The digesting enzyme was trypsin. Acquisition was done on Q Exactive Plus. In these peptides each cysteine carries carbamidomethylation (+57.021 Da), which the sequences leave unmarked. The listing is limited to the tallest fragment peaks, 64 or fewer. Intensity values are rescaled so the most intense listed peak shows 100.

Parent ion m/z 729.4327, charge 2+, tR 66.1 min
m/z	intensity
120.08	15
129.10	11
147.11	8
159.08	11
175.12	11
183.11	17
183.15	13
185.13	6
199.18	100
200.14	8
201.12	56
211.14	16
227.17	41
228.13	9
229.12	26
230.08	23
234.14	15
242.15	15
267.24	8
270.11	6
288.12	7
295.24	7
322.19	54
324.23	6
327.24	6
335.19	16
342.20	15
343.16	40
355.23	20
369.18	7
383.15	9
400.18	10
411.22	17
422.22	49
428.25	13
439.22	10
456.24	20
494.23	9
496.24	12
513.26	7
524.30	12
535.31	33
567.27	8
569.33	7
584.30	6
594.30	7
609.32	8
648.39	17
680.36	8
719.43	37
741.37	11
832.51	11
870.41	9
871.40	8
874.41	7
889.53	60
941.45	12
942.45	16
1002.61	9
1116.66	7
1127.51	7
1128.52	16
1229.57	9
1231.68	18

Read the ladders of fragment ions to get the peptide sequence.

The precursor is at m/z 729.4327, its charge is 2+, and its neutral mass is 1456.851 Da.

y-ion ladder, read starting at the C-terminus, from H2O plus a proton (19.018):
y1 147.11: +128.09 = K
y2 234.14: +87.03 = S
y3 335.19: +101.05 = T
y4 422.22: +87.03 = S
y5 535.31: +113.09 = L/I
y6 648.39: +113.08 = L/I
y7 719.43: +71.04 = A
y8 832.51: +113.08 = L/I
y9 889.53: +57.02 = G
y10 1002.61: +113.08 = L/I
y11 1116.66: +114.05 = N
y12 1231.68: +115.02 = D
Remaining mass between the last y ion and MH+: 226.18 = perhaps L/I + L/I

b series read N-terminus first; origin at a proton (1.007):
b2 227.17: +226.16 = perhaps L/I + L/I
b3 342.20: +115.03 = D
b4 456.24: +114.04 = N
b5 569.33: +113.09 = L/I

Reading, N- to C-terminus: [226.16 Da]DNLGLALLSTSK (unresolved stretches are given as masses). Read L as L or I.

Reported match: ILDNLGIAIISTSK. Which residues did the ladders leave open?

IL accounts for the 226.16 gap (calc. 226.168).
The peptide's calculated mass is 1456.850 Da.

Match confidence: 0.99
Peak identities: 199.18 -> a2, 889.53 -> y9, 201.12 -> internal IS, 422.22 -> y4, 227.17 -> b2, 343.16 -> internal LDN, 719.43 -> y7, 535.31 -> y5, 229.12 -> internal LD, 230.08 -> internal DN, 355.23 -> internal LGIA, 456.24 -> b4, 1231.68 -> y12, 183.11 -> internal IS-H2O, 648.39 -> y6, 335.19 -> y3, 242.15 -> internal GIA, 342.20 -> b3, 234.14 -> y2, 428.25 -> a4, 832.51 -> y8, 129.10 -> y1-H2O, 400.18 -> internal DNLG, 439.22 -> b4-NH3, 228.13 -> internal NL, 1002.61 -> y10, 200.14 -> internal NL-CO, 147.11 -> y1, 609.32 -> b6-NH3, 569.33 -> b5, 1116.66 -> y11, 185.13 -> internal IA